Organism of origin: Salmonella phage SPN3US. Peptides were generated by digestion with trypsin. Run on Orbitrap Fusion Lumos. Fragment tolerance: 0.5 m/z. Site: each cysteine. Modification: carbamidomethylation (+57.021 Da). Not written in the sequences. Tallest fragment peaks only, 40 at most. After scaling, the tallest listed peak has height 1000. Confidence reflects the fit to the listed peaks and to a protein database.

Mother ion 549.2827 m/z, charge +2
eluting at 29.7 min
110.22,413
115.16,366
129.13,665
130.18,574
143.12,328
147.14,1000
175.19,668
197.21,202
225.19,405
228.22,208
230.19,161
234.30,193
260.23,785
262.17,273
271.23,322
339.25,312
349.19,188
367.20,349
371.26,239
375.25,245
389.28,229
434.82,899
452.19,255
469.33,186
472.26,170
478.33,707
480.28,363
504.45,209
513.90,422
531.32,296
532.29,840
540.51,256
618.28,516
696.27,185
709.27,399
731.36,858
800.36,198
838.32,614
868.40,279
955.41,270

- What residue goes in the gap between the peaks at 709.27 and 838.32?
  Here the gap is 129.05, a match for glutamate (E) with its residue mass of 129.04.

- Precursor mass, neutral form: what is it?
  It is 1096.551 Da, since (m/z − 1.00728) × 2 gives that value.

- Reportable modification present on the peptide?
  Negative.

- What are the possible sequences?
  AASHLNDELK, firm

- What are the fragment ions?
  147.14 -> y1; 434.82 -> y7++; 731.36 -> y6; 260.23 -> y2; 478.33 -> y8++; 129.13 -> y1-H2O; 838.32 -> b8; 618.28 -> y5; 513.90 -> y9++; 110.22 -> imm. H; 709.27 -> b7; 115.16 -> a2; 480.28 -> b5; 367.20 -> b4; 143.12 -> b2; 868.40 -> y7; 955.41 -> y8; 540.51 -> p-H2O++; 452.19 -> a5; 371.26 -> y3-H2O; 389.28 -> y3; 349.19 -> b4-H2O; 469.33 -> y8-H2O++; 230.19 -> b3

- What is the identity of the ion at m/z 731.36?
  m/z 731.36 is labelled y6, which refers to the last 6 residues (LNDELK), charge 1+.

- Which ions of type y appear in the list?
  y1, y2, y3, y5, y6, y7, y8 and y9.

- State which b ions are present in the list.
  b2, b3, b4, b5, b7 and b8.

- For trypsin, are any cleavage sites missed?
  Missed sites: 0.